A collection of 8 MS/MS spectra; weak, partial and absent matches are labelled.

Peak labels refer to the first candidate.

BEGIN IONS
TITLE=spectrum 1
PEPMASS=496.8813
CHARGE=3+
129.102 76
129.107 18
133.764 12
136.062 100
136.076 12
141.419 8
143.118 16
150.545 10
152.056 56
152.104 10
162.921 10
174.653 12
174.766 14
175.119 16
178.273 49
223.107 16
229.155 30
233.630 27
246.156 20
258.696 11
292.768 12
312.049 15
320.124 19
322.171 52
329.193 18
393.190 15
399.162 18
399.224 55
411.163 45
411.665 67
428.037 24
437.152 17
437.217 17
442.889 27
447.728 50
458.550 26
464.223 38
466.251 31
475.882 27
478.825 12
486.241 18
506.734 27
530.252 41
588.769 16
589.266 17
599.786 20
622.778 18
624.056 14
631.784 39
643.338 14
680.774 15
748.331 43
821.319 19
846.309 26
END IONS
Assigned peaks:
175.119,y1 +R
246.156,y2 +A
393.190,y3 +M[Oxidation]
530.252,y4 +H
643.338,y5 +L
322.171,y5++
680.774,y11++
846.309,b7
329.193,y3-CH4SO
466.251,y4-CH4SO
506.734,y9-H3PO4++
631.784,y11-H3PO4++
748.331,b7-H3PO4
464.223,precursor-H3PO4+++
136.076,imm(Y)
Sequence: KSYS[Phospho]ANDLHM[Oxidation]AR
Assignment confidence: probable
Alternative assignments: KS[Phospho]YSANDLHM[Oxidation]AR (outside chance)
Precursor error: -0.5 ppm | Intensity explained: 28%

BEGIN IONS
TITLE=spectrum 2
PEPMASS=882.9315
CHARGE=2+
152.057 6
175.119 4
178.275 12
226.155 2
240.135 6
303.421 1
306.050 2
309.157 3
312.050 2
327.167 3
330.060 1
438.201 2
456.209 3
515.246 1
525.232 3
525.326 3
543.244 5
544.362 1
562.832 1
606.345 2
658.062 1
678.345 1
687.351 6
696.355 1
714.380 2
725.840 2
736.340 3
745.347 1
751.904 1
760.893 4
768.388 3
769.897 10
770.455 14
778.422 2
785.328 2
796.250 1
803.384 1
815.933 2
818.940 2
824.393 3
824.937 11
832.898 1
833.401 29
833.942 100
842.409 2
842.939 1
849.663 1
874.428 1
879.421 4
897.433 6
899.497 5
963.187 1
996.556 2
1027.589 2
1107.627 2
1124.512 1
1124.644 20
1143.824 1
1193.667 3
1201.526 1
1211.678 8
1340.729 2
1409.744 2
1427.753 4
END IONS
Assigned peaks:
544.362,y4
770.455,y6 +PE
899.497,y7 +E
1027.589,y8 +K
1124.644,y9 +P
562.832,y9++
1211.678,y10 +S
606.345,y10++
1340.729,y11 +E
1427.753,y12 +S
714.380,y12++
778.422,y13++ +K
1107.627,y9-NH3
1193.667,y10-H2O
1409.744,y12-H2O
240.135,b2-H3PO4
327.167,b3-H3PO4
456.209,b4-H3PO4
543.244,b5-H3PO4
768.388,b7-H3PO4
897.433,b8-H3PO4
760.893,b13-H3PO4++
833.942,precursor-H3PO4++
874.428,precursor-NH3++
226.155,internal PK
Sequence: [Acetyl]-S[Phospho]KSESPKEPEQLRK
Assignment confidence: secure
Precursor error: +1.7 ppm | Intensity explained: 60%

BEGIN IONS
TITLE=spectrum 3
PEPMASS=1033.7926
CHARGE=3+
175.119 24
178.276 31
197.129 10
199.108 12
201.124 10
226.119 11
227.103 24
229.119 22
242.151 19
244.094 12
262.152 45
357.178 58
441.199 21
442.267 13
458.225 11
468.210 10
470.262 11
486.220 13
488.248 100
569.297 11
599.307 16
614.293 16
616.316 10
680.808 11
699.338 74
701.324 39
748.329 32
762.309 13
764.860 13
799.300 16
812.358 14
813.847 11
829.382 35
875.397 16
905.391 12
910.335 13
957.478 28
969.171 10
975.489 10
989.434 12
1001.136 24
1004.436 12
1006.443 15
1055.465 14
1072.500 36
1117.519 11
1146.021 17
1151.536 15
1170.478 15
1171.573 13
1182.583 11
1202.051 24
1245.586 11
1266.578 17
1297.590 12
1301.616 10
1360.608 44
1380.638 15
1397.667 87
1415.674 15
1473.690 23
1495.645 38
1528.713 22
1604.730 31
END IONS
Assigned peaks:
175.119,y1 +R
262.152,y2 +S
488.248,y4 +PE
799.300,y7 +SGS[Phospho]
1170.478,y10 +DKQ
1495.645,y13 +PEV
748.329,y13++
813.847,y14++ +M
242.151,b3 +GAL
357.178,b4 +D
470.262,b5 +L
599.307,b6 +E
989.434,b9 +TC[Carbamidomethyl]E
1117.519,b10 +K
1245.586,b11 +Q
1360.608,b12 +D
680.808,b12++
1473.690,b13 +I
1604.730,b14 +M
614.293,y6-H3PO4
701.324,y7-H3PO4
829.382,y8-H3PO4
910.335,y8-NH3
957.478,y9-H3PO4
1072.500,y10-H3PO4
1171.573,y11-H3PO4
1397.667,y13-H3PO4
699.338,y13-H3PO4++
1528.713,y14-H3PO4
764.860,y14-H3PO4++
1151.536,y20-H3PO4++
1202.051,y21-H3PO4++
1266.578,y22-H3PO4++
1380.638,y24-H3PO4++
442.267,a5
1001.136,precursor-H3PO4+++
199.108,internal PE-CO
201.124,internal LD-CO
227.103,internal PE
229.119,internal LD
244.094,internal QD
441.199,internal PEVD
569.297,internal PEVDK
Sequence: GALDLETC[Carbamidomethyl]EKQDIMPEVDKQSGS[Phospho]PESR
Assignment confidence: secure
Precursor error: -0.4 ppm | Intensity explained: 80%

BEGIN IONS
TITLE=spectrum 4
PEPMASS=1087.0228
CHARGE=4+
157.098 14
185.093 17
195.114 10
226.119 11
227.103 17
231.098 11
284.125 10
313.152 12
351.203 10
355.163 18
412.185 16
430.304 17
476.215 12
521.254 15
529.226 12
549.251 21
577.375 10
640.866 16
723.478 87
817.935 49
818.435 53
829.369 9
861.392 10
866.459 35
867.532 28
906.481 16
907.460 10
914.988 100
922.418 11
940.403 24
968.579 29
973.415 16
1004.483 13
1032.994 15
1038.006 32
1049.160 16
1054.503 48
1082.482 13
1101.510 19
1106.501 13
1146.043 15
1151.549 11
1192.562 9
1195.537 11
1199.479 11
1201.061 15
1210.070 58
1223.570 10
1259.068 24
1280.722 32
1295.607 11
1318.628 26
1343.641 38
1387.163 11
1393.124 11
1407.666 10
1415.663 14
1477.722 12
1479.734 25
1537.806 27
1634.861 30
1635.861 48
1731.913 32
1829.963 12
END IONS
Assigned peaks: -
Sequence: unidentified

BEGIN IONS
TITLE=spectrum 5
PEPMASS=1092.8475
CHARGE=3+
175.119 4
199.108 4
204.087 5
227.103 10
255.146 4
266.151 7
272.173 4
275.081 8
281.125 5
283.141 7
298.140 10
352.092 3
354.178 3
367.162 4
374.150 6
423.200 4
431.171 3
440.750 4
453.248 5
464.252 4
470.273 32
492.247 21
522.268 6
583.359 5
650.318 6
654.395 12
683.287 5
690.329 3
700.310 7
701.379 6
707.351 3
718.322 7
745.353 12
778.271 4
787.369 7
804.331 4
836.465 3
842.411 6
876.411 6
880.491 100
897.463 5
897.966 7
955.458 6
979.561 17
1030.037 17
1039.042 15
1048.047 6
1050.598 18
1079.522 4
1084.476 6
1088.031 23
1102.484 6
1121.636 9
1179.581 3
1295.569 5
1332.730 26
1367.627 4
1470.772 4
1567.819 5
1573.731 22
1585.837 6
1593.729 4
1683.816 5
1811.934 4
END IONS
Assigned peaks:
175.119,y1 +R
272.173,y2 +P
470.273,y4 +PT
583.359,y5 +I
654.395,y6 +A
880.491,y8 +PE
440.750,y8++
979.561,y9 +V
1050.598,y10 +A
1121.636,y11 +A
1332.730,y13 +PN
1683.816,y16 +PSS[Phospho]
842.411,y16++
955.458,y18++ +PE
1088.031,y21++ +PPA
275.081,b2 +NC[Carbamidomethyl]
374.150,b3 +V
431.171,b4 +G
718.322,b7 +SSL
1102.484,b11
1367.627,b14 +PPA
1593.729,b16 +PE
255.146,y2-NH3
453.248,y4-NH3
701.379,y14-H3PO4++
1585.837,y16-H3PO4
1811.934,y18-H3PO4
1039.042,y21-H3PO4++
1079.522,y21-NH3++
700.310,b7-H2O
1084.476,b11-H2O
690.329,a7
199.108,internal PT
227.103,internal PE
266.151,internal PPA
283.141,internal PNA
298.140,internal PEA
352.092,internal PSS[Phospho]
354.178,internal PNAA
492.247,internal PPAPE
Sequence: NC[Carbamidomethyl]VGSSLPEASPPAPEPSS[Phospho]PNAAVPEAIPTPR
Assignment confidence: probable
Alternative assignments: NC[Carbamidomethyl]VGSSLPEASPPAPEPS[Phospho]SPNAAVPEAIPTPR (outside chance)
Precursor error: +1.1 ppm | Intensity explained: 74%

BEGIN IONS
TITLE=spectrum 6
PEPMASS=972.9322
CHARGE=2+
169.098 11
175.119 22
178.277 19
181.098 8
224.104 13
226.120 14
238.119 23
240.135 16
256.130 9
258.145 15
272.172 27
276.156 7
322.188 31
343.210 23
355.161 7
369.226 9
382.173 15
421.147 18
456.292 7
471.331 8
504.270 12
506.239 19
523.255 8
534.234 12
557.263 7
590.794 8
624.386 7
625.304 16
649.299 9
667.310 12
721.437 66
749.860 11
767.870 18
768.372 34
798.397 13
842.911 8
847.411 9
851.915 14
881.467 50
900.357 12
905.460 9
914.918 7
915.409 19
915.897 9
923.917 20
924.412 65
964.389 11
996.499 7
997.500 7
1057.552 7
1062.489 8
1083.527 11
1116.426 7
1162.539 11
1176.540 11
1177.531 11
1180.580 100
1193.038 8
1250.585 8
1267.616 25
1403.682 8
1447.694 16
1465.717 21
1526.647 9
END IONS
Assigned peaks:
175.119,y1 +R
272.172,y2 +P
343.210,y3 +A
456.292,y4 +L
624.386,y6 +PA
721.437,y7 +P
881.467,y8 +C[Carbamidomethyl]
996.499,y9 +D
1083.527,y10 +S
1180.580,y11 +P
590.794,y11++
1267.616,y12 +S
1465.717,y14 +PT
1250.585,y12-NH3
625.304,y12-H2O++
1447.694,y14-H2O
767.870,y15-H3PO4++
851.915,y17-H3PO4++
224.104,b3-H2O
382.173,b5-H3PO4
667.310,b8-H3PO4
169.098,internal PA
238.119,internal SPA-H2O
256.130,internal SPA
997.500,y9 isotope
Sequence: GSPAS[Phospho]PTSPSDC[Carbamidomethyl]PPALAPR
Assignment confidence: probable
Precursor error: +2.6 ppm | Intensity explained: 51%

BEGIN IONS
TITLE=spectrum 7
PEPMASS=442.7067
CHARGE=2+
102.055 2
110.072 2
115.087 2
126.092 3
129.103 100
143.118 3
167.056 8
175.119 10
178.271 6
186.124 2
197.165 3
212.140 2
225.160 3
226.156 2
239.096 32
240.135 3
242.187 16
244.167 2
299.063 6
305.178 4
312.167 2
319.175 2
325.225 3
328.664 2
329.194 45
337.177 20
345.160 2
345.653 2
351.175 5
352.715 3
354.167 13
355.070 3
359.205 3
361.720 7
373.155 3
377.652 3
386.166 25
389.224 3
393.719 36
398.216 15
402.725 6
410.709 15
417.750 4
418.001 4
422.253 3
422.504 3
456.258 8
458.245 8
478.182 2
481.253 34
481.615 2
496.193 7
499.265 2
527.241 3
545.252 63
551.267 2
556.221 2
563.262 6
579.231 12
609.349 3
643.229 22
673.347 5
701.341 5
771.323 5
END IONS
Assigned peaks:
175.119,y1 +R
329.194,y3 +PG
496.193,y4 +S[Phospho]
643.229,y5 +M[Oxidation]
771.323,y6 +K
386.166,y6++
242.187,b2 +LK
389.224,b3 +M[Oxidation]
556.221,b4 +S[Phospho]
312.167,y3-NH3
398.216,y4-H3PO4
478.182,y4-H2O
545.252,y5-H3PO4
579.231,y5-CH4SO
673.347,y6-H3PO4
337.177,y6-H3PO4++
354.167,y6-CH4SO++
377.652,y6-NH3++
225.160,b2-NH3
325.225,b3-CH4SO
458.245,b4-H3PO4
393.719,precursor-H3PO4++
410.709,precursor-CH4SO++
Sequence: LKM[Oxidation]S[Phospho]PGR
Assignment confidence: secure
Precursor error: +0.2 ppm | Intensity explained: 53%

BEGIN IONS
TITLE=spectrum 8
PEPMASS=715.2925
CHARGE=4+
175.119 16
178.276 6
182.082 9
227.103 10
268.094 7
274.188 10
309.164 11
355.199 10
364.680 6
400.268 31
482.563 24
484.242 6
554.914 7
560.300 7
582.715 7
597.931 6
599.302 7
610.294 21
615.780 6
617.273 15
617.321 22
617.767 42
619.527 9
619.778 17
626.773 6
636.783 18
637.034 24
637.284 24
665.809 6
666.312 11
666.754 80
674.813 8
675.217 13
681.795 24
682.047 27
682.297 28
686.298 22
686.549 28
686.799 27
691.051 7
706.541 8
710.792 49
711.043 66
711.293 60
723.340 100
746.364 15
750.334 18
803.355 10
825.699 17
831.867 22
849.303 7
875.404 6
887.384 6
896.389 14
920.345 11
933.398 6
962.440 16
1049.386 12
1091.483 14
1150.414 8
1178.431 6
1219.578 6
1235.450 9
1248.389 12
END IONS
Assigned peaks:
175.119,y1 +R
400.268,y3 +PK
560.300,y4 +C[Carbamidomethyl]
617.321,y5 +G
309.164,y5++
746.364,y6 +E
875.404,y7 +E
962.440,y8 +S
1091.483,y9 +E
1219.578,y10 +K
610.294,y10++
674.813,y11++ +E
723.340,y12++ +P
482.563,y12+++
803.355,y13++ +C[Carbamidomethyl]
831.867,y14++ +G
554.914,y14+++
896.389,y15++ +E
597.931,y15+++
750.334,y19+++
825.699,y21+++ +PE
619.527,y21++++
364.680,y6-H2O++
665.809,y11-H2O++
887.384,y15-H2O++
849.303,b7-H2O
920.345,b8-H2O
1049.386,b9-H2O
1178.431,b10-H2O
1235.450,b11-H2O
710.792,precursor-H2O++++
711.043,precursor-NH3++++
227.103,internal PE
355.199,internal PEK
484.242,internal PEKE
619.778,y21++++ isotope
711.293,precursor-NH3++++ isotope
Sequence: ESS[Phospho]PEKEAEEGC[Carbamidomethyl]PEKESEEGC[Carbamidomethyl]PKR
Assignment confidence: favoured
Alternative assignments: ES[Phospho]SPEKEAEEGC[Carbamidomethyl]PEKESEEGC[Carbamidomethyl]PKR (outside chance)

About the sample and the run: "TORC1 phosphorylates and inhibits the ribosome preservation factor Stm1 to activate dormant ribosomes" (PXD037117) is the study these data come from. Species listed for the study: Saccharomyces cerevisiae and Homo sapiens. Acquisition was done on Orbitrap Fusion Lumos.